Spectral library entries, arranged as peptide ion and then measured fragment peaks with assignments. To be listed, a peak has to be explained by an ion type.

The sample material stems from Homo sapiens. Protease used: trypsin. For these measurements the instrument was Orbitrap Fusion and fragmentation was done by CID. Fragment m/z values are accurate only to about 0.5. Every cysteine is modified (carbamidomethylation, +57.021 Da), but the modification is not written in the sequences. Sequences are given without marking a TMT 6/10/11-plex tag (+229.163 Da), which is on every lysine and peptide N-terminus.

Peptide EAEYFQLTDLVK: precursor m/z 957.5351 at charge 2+
359.23 28 b1
376.21 94 y1
377.13 22 y1 isotope
430.20 45 b2
531.32 27 a3
559.23 100 b3
588.28 73 y3
703.46 59 y4
722.38 38 b4
804.48 77 y5
805.39 24 y5 isotope
917.52 21 y6
997.27 65 b6
1045.56 25 y7
1192.51 21 y8
1326.65 78 b9
1355.80 29 y9
1439.70 25 b10
1538.69 40 b11
Estimated probability: 0.99